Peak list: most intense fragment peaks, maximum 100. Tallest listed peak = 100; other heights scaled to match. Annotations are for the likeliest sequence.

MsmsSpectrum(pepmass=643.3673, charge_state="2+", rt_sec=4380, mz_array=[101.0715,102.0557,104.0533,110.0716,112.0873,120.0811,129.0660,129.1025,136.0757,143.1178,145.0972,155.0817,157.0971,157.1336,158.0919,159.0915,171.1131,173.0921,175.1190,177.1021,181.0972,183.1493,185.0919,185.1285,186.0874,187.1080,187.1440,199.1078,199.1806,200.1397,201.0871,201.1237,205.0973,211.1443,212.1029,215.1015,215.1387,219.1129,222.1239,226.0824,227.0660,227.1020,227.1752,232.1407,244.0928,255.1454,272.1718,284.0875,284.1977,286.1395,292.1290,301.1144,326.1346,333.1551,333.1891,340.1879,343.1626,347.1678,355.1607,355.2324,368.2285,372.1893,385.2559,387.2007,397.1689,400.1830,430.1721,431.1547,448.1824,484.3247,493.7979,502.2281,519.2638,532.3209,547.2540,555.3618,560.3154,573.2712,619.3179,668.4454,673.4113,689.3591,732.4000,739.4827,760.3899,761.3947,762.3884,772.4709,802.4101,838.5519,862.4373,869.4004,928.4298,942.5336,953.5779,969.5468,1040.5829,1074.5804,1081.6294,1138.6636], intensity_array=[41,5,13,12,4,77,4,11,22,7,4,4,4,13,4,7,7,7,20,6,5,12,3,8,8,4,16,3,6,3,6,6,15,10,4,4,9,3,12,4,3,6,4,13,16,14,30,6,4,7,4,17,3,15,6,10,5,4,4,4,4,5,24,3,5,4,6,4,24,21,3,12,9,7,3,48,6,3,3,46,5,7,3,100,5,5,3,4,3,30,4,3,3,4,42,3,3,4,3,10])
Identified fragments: 175.12 y1 +R, 272.17 y2 +P, 385.26 y3 +L, 484.32 y4 +V, 555.36 y5 +A, 668.45 y6 +L, 739.48 y7 +A, 838.55 y8 +V, 953.58 y9 +D, 1081.63 y10 +Q, 1138.66 y11 +G, 205.10 b2 +FG, 333.16 b3 +Q, 448.18 b4 +D, 547.25 b5 +V, 802.41 b8 +ALA, 158.09 y1-NH3, 255.15 y2-NH3, 368.23 y3-NH3, 532.32 y10-H2O++, 430.17 b4-H2O, 431.15 b4-NH3, 177.10 a2, 143.12 int VA-CO, 157.13 int AL-CO, 171.11 int VA, 183.15 int LP-CO, 185.13 int AL, 186.09 int GQ, 187.11 int DV-CO, 211.14 int LP, 215.10 int DV, 244.09 int QD, 284.20 int VAL, 286.14 int DVA, 301.11 int GQD, 343.16 int QDV, 355.23 int VALA, 400.18 int GQDV, 101.07 Q immonium, 112.09 R-NH3 immonium, 120.08 F immonium
Ranked matches:
1. FGQDVALAVLPR, almost certain
Modified residues: none | Chemical formula: C59H96N16O16 | Monoisotopic mass: 1284.7190 Da | Precursor mass error: +0.8 ppm | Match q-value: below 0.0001 | From protein: Aminopeptidase (MXAN_6822, Q1CXD4) | Observed mass: 1284.720 Da | Residues the ladder does not order: none

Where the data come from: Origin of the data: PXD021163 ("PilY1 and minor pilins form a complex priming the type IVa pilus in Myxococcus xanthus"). The material is from Myxococcus xanthus DK 1622. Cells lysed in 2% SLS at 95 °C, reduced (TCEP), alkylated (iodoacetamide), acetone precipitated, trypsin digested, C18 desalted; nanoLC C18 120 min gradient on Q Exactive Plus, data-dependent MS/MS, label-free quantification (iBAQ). Sample conditions: strain: DK1622 derivative. Protease for the digest: trypsin.